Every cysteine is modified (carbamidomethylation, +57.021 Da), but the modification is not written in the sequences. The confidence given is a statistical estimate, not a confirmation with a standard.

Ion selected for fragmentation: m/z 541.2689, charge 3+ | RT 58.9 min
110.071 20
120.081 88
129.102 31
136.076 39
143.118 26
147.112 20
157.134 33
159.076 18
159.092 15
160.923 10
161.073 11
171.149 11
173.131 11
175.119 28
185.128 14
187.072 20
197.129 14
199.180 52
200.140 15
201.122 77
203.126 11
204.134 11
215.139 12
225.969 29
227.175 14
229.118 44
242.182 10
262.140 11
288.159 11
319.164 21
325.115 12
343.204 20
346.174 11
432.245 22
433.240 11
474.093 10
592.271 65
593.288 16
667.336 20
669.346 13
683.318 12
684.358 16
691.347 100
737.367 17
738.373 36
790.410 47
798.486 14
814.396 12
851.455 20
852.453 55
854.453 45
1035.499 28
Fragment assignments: 129.102 (y(1)-H2O); 147.112 (y(1)); 159.076 (a(2)); 187.072 (b(2)); 262.140 (y(2)); 319.164 (y(3)); 346.174 (y(6)(2+)); 432.245 (y(4)); 592.271 (y(5)); 691.347 (y(6)); 790.410 (y(7)); 1035.499 (y(10))
Peptide call: ADSSILGGMVVCIGDK, probability 99%
Modified residues: only the fixed ones | Chemical formula: C67H116N18O24S2 | Theoretical neutral mass: 1620.7851 Da | Share of listed intensity explained: 30% | Backbone bonds with an ion: 9 of 15 | Measured neutral mass: 1620.785 Da | Order not shown by the fragments: A1-D2, S3-L6, G7-M9

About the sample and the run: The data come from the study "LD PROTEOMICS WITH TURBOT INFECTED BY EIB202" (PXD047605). Taxon: Scophthalmus maximus. The sample: material: liver lipid droplets; time: 48 hours post-injection; treatment: PBS injection (control). Proteins were subjected to digestion with trypsin. The spectra come from Q Exactive HF, and fragmentation was by HCD.